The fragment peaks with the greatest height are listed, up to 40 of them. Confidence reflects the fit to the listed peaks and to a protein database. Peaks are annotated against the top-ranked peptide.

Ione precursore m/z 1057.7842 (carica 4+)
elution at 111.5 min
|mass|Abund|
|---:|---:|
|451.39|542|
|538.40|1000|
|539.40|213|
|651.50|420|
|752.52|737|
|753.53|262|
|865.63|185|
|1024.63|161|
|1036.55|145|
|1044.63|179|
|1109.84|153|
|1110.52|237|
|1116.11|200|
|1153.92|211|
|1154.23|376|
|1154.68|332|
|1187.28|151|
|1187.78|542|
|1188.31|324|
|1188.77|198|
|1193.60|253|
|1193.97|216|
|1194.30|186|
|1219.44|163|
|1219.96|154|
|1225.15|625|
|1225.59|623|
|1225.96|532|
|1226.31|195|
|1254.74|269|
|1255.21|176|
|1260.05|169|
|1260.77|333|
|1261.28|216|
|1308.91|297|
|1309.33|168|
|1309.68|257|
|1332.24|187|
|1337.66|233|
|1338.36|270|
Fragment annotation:
y1	451.39
y2	538.40
y3	651.50
y4	752.52
y5	865.63
b12-18	1225.59
y2 13C	539.40
y4 13C	753.53
Proposed peptides:
1. VDNALQSGNSQESVTEQDSK(itraq8)DSTYSLSSTLTLSK(itraq8) (low)
Observed mass: 4227.108 Da

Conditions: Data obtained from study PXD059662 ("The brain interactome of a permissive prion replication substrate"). The sample was taken from Mus musculus. Experimental condition: material: brain; treatment: in vivo formaldehyde crosslinking (transcardiac perfusion); extract: anti-PrP immunoprecipitation eluate (HuM-D18 Fab), tryptic peptides. Digestion was done with trypsin. How were the spectra acquired? On Orbitrap Fusion, using CID. Fragment m/z values are accurate only to about 0.5.